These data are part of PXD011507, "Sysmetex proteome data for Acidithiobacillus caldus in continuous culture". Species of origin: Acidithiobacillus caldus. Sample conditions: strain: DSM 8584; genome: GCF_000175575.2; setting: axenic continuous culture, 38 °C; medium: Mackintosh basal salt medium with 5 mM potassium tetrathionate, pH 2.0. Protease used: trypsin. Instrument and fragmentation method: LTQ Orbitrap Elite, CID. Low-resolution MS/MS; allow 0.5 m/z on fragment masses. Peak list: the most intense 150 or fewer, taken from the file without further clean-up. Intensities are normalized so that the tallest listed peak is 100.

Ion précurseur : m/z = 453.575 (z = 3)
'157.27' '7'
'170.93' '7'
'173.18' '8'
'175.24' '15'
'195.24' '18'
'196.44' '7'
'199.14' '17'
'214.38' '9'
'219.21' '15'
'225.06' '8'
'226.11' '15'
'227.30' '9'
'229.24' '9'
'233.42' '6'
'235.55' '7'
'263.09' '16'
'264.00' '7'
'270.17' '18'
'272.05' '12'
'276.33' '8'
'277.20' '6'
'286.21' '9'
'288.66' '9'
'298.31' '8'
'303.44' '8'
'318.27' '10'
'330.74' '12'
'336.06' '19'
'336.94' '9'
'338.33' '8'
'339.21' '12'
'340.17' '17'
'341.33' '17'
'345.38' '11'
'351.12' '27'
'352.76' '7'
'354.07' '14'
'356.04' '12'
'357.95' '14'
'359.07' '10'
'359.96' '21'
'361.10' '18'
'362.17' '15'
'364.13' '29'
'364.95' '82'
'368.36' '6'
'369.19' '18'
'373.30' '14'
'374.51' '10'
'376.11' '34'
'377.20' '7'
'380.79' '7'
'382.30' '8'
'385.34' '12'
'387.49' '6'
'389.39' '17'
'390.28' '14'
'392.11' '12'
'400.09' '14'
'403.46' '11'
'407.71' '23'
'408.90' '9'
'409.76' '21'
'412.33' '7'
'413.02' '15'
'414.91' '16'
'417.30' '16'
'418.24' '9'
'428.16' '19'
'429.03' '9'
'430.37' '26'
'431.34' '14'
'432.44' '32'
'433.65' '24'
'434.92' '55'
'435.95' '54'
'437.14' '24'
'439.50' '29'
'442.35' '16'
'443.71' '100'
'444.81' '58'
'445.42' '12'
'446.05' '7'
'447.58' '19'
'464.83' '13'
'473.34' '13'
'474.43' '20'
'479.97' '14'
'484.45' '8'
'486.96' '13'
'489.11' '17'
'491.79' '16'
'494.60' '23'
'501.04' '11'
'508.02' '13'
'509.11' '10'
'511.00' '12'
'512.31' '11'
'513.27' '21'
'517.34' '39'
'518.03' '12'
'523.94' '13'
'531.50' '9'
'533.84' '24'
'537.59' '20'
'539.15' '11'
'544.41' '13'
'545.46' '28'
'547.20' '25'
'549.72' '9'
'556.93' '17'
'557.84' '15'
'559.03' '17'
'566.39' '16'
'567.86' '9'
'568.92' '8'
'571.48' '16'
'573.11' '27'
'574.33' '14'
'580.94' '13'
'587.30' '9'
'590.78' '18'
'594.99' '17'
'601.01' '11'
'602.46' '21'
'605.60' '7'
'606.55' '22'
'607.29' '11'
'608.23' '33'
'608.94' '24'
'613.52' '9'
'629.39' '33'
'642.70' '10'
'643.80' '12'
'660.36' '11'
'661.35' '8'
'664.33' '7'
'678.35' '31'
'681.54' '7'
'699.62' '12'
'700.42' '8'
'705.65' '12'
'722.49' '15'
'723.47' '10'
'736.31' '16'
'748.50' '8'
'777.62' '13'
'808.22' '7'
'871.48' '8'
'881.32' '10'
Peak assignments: 175.24 -> y1 | 270.17 -> b2 | 330.74 -> y6^2+ | 443.71 -> b9^2+ | 545.46 -> y11^2+ or y5 | 660.36 -> y6
Hits:
  LRESGGVDADLAR, probability 95%
Molecular formula: C55H95N19O21 | Explained intensity: 8% | Cleavages seen: 4 of 12 | Protein: Phage shock protein A (BAE27_15625, A0A1E7YIJ3) | Residues: 213-225 | Protein's organism: Acidithiobacillus caldus | Order taken from the database: L1-R2, E3-V7, D8-A9, D10-A12